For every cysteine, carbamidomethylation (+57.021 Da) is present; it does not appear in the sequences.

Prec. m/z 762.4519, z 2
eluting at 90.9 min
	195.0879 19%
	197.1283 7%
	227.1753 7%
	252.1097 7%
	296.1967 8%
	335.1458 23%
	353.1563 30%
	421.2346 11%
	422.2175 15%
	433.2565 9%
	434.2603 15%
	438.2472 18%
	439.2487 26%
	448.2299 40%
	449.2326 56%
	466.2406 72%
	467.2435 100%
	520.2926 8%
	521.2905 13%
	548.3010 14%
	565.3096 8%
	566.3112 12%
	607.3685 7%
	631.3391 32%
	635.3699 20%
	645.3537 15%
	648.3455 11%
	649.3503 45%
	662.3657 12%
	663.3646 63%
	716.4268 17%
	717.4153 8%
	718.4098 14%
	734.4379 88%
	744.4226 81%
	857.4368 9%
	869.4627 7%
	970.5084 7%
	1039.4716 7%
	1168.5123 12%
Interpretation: LILTLTHGNVVSTR
Certainty: possible
Labelled peaks:
869.4627: y8
970.5084: y9
227.1753: b2

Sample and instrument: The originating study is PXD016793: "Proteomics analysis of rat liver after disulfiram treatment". Organism(s): Rattus norvegicus. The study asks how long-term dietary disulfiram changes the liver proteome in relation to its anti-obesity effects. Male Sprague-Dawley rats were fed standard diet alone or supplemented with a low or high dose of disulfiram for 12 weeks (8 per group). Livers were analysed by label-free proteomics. Sample details: strain: Sprague-Dawley; material: liver; treatment: none (standard diet alone); dose: 0 mg/kg body weight; medium: standard diet; time: 12 weeks. Proteins were subjected to digestion with trypsin. Fragment spectra were generated by HCD and measured on Q Exactive.